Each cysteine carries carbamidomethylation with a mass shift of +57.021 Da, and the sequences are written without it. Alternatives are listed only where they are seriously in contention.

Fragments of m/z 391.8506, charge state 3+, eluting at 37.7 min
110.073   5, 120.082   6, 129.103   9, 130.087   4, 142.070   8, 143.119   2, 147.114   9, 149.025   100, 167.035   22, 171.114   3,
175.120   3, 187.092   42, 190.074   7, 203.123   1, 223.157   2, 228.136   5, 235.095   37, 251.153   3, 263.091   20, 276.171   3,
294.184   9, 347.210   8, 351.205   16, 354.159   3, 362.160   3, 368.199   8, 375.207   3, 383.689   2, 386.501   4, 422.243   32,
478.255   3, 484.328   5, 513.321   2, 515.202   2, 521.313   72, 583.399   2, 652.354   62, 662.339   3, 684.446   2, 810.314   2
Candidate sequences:
- MDKM(ox)MVAGFK 55%
- M(ox)DKMMVAGFK 30%
- something unlisted 15%
The doubt is over which residue is modified.
Protein: Heterogeneous nuclear ribonucleoprotein U (HNRNPU, Q00839) | Taxon: Homo sapiens
Ion assignments under the best match: 120.082 imm(F); 129.103 y1-H2O+; 130.087 y1-NH3+; 147.114 y1+; 228.136 internal VAG; 276.171 y2-H2O+; 294.184 y2+; 351.205 y3+; 375.207 internal VAGF; 422.243 y4+; 521.313 y5+; 652.354 y6+

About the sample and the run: Material from Homo sapiens was analysed. The fragments were produced by HCD.